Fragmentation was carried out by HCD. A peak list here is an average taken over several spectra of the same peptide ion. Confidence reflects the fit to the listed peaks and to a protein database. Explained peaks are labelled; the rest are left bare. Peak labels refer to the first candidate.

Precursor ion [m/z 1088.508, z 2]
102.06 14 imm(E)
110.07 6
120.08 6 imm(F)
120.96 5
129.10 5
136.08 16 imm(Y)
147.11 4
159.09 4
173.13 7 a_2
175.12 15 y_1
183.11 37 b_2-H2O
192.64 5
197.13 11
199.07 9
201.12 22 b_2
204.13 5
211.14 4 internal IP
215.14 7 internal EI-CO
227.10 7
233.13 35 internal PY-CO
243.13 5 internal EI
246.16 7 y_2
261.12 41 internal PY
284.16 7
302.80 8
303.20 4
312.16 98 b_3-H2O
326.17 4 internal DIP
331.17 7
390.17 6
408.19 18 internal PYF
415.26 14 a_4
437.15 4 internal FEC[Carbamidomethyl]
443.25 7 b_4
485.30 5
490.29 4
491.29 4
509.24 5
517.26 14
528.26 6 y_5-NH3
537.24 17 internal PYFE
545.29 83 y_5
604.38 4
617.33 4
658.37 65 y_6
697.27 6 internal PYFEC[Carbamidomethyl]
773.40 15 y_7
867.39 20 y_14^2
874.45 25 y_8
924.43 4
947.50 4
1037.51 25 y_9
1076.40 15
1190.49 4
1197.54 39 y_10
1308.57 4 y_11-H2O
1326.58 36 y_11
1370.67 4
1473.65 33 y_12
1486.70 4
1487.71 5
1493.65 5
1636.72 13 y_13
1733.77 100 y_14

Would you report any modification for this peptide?
Yes. Mods: carbamidomethylation on C9.

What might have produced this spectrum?
LSEIPYFEC[Carbamidomethyl]YTDIPAMAR
Reliability: high

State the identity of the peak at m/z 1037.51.
m/z 1037.51 = y_9; the last 9 residues (YTDIPAMAR), charge 1+.

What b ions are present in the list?
b2 and b4.